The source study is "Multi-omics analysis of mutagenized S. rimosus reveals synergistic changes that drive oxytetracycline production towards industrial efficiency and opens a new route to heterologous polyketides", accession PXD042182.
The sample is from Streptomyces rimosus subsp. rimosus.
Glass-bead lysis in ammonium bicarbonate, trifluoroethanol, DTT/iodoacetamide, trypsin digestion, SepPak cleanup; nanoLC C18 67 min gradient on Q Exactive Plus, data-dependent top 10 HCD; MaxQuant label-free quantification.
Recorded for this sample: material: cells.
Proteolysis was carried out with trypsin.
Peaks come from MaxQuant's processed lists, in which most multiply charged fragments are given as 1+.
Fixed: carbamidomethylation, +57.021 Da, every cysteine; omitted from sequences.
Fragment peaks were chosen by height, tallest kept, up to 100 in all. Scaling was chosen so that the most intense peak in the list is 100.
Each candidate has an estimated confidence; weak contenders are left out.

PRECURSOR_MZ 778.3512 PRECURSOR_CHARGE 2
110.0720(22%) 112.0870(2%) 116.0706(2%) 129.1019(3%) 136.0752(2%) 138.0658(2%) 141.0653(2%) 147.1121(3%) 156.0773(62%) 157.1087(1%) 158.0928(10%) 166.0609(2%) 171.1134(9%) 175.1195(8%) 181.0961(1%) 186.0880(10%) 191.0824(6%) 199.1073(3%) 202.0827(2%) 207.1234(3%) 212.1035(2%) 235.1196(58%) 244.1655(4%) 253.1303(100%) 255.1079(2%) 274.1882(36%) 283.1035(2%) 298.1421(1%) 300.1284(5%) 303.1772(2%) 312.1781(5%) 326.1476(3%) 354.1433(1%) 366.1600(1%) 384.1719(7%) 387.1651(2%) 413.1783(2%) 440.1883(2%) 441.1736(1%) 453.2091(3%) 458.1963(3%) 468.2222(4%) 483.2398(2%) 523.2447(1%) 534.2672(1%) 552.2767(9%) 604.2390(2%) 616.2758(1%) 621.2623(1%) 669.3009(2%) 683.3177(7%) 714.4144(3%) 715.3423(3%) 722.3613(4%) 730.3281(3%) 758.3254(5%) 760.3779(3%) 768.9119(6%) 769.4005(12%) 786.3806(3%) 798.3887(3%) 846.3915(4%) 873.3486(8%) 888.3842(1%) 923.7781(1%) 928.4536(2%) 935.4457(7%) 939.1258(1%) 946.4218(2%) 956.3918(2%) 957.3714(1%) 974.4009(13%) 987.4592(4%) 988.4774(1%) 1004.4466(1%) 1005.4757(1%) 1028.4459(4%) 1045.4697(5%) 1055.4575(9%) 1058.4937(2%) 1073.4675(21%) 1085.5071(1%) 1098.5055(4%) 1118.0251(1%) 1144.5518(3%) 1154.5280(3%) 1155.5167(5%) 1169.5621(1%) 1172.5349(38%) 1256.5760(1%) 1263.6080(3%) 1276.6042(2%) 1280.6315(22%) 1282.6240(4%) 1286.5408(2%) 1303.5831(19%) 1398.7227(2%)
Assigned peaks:
m/z 156.0773: y1 +H
m/z 253.1303: y2 +P
m/z 384.1719: y3 +M
m/z 483.2398: y4 +V
m/z 798.3887: y7 +DTV
m/z 935.4457: y8 +H
m/z 468.2222: y8^2
m/z 1098.5055: y9 +Y
m/z 1256.5760: y11 +SA
m/z 186.0880: b2 +NA
m/z 300.1284: b3 +N
m/z 387.1651: b4 +S
m/z 458.1963: b5 +A
m/z 621.2623: b6 +Y
m/z 758.3254: b7 +H
m/z 873.3486: b8 +D
m/z 974.4009: b9 +T
m/z 1073.4675: b10 +V
m/z 1172.5349: b11 +V
m/z 1303.5831: b12 +M
m/z 138.0658: y1-H2O
m/z 235.1196: y2-H2O
m/z 366.1600: y3-H2O
m/z 283.1035: b3-NH3
m/z 440.1883: b5-H2O
m/z 441.1736: b5-NH3
m/z 604.2390: b6-NH3
m/z 956.3918: b9-H2O
m/z 957.3714: b9-NH3
m/z 1055.4575: b10-H2O
m/z 1154.5280: b11-H2O
m/z 1155.5167: b11-NH3
m/z 1286.5408: b12-NH3
m/z 158.0928: a2
m/z 730.3281: a7
m/z 1045.4697: a10
m/z 202.0827: internal NS
m/z 354.1433: internal HDT
m/z 453.2091: internal HDTV
m/z 110.0720: immonium H
m/z 136.0752: immonium Y
Hits:
- NANSAYHDTVVMPH (confident, 99%)
Formula: C66H98N20O22S; Share of listed intensity explained: 68%; Cleavages seen: 12 of 13; Source protein: Small ribosomal subunit protein uS8 (rpsH, A0ABY3Z466); Position in protein: 16-29; Taxon: Streptomyces rimosus; Precursor neutral mass: 1554.688 Da; Termini: one end was not made by the enzyme; Residues the ladder does not order: N1-A2